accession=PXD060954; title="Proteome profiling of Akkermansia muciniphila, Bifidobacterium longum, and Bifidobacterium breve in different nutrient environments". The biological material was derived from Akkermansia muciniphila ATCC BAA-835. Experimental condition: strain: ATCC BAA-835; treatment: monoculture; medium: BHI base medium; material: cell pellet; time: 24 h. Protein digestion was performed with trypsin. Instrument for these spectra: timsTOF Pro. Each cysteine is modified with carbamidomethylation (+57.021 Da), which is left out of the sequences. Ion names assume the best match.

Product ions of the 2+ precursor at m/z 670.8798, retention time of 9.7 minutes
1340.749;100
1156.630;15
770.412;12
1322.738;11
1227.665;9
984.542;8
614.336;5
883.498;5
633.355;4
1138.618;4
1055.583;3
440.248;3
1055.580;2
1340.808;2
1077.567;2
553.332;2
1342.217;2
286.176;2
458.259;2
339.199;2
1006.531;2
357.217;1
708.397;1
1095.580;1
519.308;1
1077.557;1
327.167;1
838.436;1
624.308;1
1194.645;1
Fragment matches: 286.176 b3 | 339.199 b4-H2O | 440.248 b5-H2O | 458.259 b5 | 519.308 y5 | 553.332 b6-H2O | 614.336 y12^2 | 633.355 y6 | 708.397 b7 | 770.412 y7 | 883.498 y8 | 984.542 y9 | 1006.531 b10-H2O | 1055.583 y10 | 1077.567 b11-H2O | 1095.580 b11 | 1138.618 y11-H2O | 1156.630 y11 | 1194.645 b12 | 1227.665 y12 | 1340.749 precursor
Match: LATATIHNTTAVK (99%)
Mods: none | Elemental formula: C58H101N17O19 | Monoisotopic mass: 1339.7460 Da | Precursor mass error: -0.7 ppm | Backbone bonds with an ion: 10 of 12 | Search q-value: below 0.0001 | Protein match: Large ribosomal subunit protein bL17 (rplQ, B2UL54)